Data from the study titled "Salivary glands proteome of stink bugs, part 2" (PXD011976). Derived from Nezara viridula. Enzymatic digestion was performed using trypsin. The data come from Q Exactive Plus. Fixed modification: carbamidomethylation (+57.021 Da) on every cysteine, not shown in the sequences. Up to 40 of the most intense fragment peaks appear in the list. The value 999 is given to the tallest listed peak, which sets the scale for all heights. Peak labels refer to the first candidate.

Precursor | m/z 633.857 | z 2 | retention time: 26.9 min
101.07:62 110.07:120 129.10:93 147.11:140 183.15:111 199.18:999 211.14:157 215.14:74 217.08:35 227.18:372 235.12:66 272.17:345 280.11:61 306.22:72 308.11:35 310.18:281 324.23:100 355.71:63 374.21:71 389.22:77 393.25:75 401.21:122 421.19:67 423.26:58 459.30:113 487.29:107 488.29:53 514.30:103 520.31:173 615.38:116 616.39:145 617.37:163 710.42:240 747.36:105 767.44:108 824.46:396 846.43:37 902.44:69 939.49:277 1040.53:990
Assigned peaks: 272.17 is y2, 401.21 is y3, 514.30 is y4, 710.42 is y6, 355.71 is y6^2, 767.44 is y7, 824.46 is y8, 939.49 is y9, 1040.53 is y10, 227.18 is b2, 199.18 is a2, 215.14 is int IT, 217.08 is int TD
Proposed peptide: IITDGGPVIEPR
Chance of being right: 0.99
Modified residues: none
Elemental formula: C56H95N15O18
Calculated monoisotopic mass: 1265.6980 Da
Bond coverage: 8 of 11
Species: Nezara viridula
Precursor neutral mass: 1265.699 Da